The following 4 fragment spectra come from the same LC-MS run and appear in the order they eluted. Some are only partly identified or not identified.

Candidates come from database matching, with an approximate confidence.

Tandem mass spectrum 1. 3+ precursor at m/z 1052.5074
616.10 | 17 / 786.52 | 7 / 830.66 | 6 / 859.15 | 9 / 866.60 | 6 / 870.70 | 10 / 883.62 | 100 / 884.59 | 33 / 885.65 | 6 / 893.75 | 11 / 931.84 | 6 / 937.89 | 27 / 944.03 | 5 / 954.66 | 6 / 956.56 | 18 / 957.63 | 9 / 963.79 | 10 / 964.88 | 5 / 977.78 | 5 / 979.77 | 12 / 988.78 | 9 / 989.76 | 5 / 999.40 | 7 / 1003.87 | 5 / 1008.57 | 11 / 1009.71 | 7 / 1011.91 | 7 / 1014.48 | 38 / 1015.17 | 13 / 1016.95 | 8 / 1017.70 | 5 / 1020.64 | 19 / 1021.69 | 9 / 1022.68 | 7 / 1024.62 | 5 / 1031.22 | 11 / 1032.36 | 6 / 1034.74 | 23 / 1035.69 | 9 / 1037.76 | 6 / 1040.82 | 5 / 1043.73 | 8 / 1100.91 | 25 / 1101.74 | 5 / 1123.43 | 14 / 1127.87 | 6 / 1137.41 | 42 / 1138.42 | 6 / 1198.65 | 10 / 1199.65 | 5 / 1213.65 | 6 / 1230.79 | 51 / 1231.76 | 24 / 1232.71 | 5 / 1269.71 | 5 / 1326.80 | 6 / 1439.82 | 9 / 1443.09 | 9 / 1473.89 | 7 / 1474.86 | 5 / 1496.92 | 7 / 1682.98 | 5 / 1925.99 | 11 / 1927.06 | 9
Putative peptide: DTEGPRQGDLEAGLGWGWPLHPGSNQGAPR
Confidence: 0.99
Molecular formula: C137H203N43O44
Theoretical neutral mass: 3154.4969 Da
Precursor error: +1.1 ppm
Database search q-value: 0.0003
Neutral mass: 3154.500 Da
Fragment annotation:
- y8, 786.52
- y9, 883.62
- y10, 1020.64
- y12, 1230.79
- y12^2+, 616.10
- y14, 1473.89
- y15^2+, 830.66
- y16^2+, 859.15
- y18^2+, 944.03
- y19^2+, 979.77
- y21^2+, 1100.91
- y27^3+, 937.89
- y29^3+, 1014.48
- b9, 956.56
- b11, 1198.65
- b12, 1269.71
- b13, 1326.80
- b14, 1439.82
- b15, 1496.92
- b16, 1682.98
- b17^2+, 870.70
- b18, 1925.99
- b18^2+, 963.79
- b21^2+, 1137.41
- b28^2+, 1443.09
- y9-NH3, 866.60
- b18-H2O^2+, 954.66
- y9 isotope, 884.59
- b9 isotope, 957.63
- y10 isotope, 1021.69
- b11 isotope, 1199.65
- y12 isotope, 1231.76
- y14 isotope, 1474.86
- b18 isotope, 1927.06

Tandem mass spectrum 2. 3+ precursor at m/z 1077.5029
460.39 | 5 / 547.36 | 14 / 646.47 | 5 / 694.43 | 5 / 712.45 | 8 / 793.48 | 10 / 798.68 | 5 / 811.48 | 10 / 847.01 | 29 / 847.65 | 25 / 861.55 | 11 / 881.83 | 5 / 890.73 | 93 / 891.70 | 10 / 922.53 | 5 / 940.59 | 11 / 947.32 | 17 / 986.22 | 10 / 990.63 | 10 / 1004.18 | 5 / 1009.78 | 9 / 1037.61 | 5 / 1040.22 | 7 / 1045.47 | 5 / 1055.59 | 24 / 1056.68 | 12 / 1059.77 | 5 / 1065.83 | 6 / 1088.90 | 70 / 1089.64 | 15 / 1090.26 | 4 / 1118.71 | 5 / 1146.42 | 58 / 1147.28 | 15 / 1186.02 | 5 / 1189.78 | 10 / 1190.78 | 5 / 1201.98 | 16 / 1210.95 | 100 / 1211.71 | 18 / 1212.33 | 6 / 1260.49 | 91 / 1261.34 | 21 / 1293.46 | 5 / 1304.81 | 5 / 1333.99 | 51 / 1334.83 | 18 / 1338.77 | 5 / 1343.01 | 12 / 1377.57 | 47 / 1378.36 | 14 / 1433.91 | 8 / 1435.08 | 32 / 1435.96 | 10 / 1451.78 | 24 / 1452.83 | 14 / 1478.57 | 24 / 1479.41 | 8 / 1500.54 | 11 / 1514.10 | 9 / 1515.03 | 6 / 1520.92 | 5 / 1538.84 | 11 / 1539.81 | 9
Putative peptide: no confident match
Neutral mass: 3229.487 Da

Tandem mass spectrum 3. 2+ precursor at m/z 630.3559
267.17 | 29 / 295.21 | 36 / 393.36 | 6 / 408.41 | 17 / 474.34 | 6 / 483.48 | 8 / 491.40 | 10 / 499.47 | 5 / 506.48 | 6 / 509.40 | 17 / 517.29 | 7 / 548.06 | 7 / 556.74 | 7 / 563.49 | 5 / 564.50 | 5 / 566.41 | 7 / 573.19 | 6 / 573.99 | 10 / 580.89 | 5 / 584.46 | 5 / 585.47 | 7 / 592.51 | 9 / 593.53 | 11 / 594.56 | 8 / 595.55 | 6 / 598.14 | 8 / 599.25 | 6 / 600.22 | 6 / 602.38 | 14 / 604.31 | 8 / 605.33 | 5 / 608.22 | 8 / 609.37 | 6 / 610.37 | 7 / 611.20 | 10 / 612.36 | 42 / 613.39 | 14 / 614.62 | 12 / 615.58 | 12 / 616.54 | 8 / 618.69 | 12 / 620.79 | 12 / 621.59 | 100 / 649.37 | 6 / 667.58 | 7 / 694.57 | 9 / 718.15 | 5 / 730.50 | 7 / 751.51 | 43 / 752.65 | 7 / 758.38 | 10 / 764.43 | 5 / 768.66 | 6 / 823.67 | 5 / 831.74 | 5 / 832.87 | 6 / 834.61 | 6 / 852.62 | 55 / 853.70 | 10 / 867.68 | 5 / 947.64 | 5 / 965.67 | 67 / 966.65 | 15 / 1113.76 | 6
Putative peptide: none found
Neutral mass: 1258.697 Da

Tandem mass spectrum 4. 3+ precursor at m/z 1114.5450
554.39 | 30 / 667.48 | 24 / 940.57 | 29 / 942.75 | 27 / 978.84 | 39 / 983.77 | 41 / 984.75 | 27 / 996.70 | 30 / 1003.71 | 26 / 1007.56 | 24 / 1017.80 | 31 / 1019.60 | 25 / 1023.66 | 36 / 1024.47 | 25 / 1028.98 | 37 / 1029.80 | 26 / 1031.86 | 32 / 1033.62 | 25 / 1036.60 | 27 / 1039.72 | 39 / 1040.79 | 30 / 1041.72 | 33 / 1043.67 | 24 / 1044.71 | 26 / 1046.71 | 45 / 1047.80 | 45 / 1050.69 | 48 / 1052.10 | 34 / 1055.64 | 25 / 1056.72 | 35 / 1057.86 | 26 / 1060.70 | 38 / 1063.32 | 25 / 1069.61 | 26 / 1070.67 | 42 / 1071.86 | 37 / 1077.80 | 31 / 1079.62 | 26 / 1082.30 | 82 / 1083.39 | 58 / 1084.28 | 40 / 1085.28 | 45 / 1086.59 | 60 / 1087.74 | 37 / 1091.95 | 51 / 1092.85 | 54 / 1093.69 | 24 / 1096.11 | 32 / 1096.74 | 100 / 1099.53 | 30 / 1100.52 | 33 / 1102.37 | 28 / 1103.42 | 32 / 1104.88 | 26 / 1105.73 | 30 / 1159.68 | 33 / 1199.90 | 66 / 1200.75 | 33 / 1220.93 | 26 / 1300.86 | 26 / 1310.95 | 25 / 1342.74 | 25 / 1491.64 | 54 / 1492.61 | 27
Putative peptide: no peptide assigned
Neutral mass: 3340.613 Da

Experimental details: The fragmentation method was CID, and the measurements were made on Orbitrap Fusion ETD. Fragment masses are of low resolution, good to about 0.5 m/z. Sample: chemically synthesised peptides.